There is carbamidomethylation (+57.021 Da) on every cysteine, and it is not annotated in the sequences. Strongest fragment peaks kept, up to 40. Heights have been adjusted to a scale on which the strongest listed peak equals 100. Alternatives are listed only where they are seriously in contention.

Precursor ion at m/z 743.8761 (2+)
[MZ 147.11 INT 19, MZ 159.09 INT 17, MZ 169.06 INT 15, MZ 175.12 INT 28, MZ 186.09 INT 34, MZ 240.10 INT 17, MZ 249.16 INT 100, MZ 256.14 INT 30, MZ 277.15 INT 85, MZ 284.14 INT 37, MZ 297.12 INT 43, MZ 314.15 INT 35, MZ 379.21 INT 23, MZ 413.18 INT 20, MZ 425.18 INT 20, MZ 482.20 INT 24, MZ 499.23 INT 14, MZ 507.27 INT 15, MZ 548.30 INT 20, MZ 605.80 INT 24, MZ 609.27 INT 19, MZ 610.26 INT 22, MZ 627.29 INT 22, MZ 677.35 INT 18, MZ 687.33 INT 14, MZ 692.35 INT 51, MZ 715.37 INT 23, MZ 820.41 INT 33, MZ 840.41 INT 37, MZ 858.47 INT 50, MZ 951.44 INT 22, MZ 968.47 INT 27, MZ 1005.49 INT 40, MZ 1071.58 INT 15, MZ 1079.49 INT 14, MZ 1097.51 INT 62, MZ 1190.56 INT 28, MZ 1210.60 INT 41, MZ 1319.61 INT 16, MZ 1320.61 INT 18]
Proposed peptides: {"LYIEQYEKDASK": 0.99}
Modifications: none
Mass error: +1.7 ppm
Intensity explained: 41%
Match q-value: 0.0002
Peak annotations: [(147.11, "y1+"), (548.30, "y5+"), (677.35, "y6+"), (840.41, "y7+"), (968.47, "y8+"), (1097.51, "y9+"), (1210.60, "y10+"), (605.80, "y10++"), (687.33, "y11++"), (277.15, "b2+"), (951.44, "y8-NH3+"), (1079.49, "y9-H2O+"), (249.16, "a2+")]
Probable second peptide in the scan: QGQQGQPWEGQGQQGQQGFR/3 at m/z 743.68, with y1+ 175.12, b2+ 186.09, b3+ 314.15, y3+ 379.21, b5+ 499.23, y4+ 507.27, b6+ 627.29, y6+ 692.35, y7+ 820.41, y9+ 1005.49, y11+ 1190.56, y12+ 1319.61

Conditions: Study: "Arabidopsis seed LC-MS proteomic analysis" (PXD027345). The sample was taken from Arabidopsis thaliana. Conditions of this sample: strain: Columbia-0; material: germinating seeds; genotype: wild type; extract: total protein, chloroform/methanol precipitation, tryptic digest. Enzyme used for proteolysis: trypsin. Tandem mass spectra were obtained on Q Exactive HF by means of HCD fragmentation.